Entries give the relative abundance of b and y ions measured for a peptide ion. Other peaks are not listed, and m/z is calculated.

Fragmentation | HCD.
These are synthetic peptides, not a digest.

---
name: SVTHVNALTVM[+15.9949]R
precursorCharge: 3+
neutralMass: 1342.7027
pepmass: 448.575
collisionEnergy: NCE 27
peaks:
  175.12: 40  # y1
  187.11: 120  # b2
  211.12: 30  # y3(2+)
  261.64: 80  # y4(2+)
  318.18: 30  # y5(2+)
  319.67: 50  # b6(2+)
  322.15: 120  # y2
  353.70: 20  # y6(2+)
  355.19: 70  # b7(2+)
  421.22: 250  # y3
  425.21: 50  # b4
  462.25: 30  # b9(2+)
  522.27: 999  # y4
  524.28: 90  # b5
  528.78: 40  # y9(2+)
  579.31: 300  # y10(2+)
  628.84: 20  # y11(2+)
  635.35: 90  # y5
  638.33: 130  # b6
  706.39: 30  # y6
  709.36: 639  # b7
  820.43: 50  # y7
  822.45: 50  # b8
  919.50: 60  # y8

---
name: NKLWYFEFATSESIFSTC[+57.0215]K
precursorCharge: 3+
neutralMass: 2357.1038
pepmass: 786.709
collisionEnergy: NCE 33
peaks:
  147.11: 120  # y1
  243.15: 230  # b2
  307.14: 410  # y2
  356.23: 220  # b3
  408.19: 290  # y3
  491.25: 80  # b7(2+)
  495.22: 619  # y4
  542.31: 210  # b4
  564.78: 20  # b8(2+)
  580.27: 10  # y10(2+)
  600.30: 20  # b9(2+)
  642.29: 999  # y5
  705.37: 280  # b5
  755.38: 300  # y6
  842.41: 629  # y7
  852.44: 180  # b6
  971.45: 280  # y8
  981.48: 370  # b7
  1058.48: 350  # y9
  1128.55: 120  # b8
  1159.53: 300  # y10
  1199.59: 120  # b9
  1300.64: 20  # b10
  1377.64: 20  # y12
  1387.67: 60  # b11

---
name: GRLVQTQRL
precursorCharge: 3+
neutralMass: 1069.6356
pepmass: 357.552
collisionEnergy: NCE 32
peaks:
  132.10: 90  # y1
  214.13: 999  # b2
  288.20: 150  # y2
  327.21: 859  # b3
  416.26: 380  # y3
  426.28: 490  # b4
  517.31: 609  # y4
  554.34: 100  # b5
  645.37: 80  # y5

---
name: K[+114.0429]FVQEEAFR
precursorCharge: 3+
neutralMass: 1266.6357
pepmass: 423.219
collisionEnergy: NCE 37
peaks:
  175.12: 669  # y1
  197.12: 10  # y3(2+)
  322.19: 430  # y2
  390.21: 440  # b2
  393.22: 999  # y3
  489.28: 519  # b3
  522.27: 709  # y4
  617.34: 70  # b4
  651.31: 559  # y5
  746.38: 20  # b5
  779.37: 240  # y6
  878.44: 30  # y7
  1025.51: 20  # y8

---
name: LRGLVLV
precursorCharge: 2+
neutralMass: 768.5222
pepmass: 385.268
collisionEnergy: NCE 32
peaks:
  118.09: 340  # y1
  231.17: 130  # y2
  270.19: 40  # b2
  327.21: 30  # b3
  440.30: 320  # b4
  539.37: 999  # b5
  652.45: 340  # b6

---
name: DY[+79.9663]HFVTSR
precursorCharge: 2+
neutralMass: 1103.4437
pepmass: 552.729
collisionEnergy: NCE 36
peaks:
  175.12: 170  # y1
  262.15: 80  # y2
  359.06: 20  # b2
  363.20: 300  # y3
  373.70: 460  # y6(2+)
  462.27: 559  # y4
  495.22: 160  # y7(2+)
  496.12: 380  # b3
  609.34: 999  # y5
  643.19: 120  # b4
  742.26: 50  # b5
  746.39: 200  # y6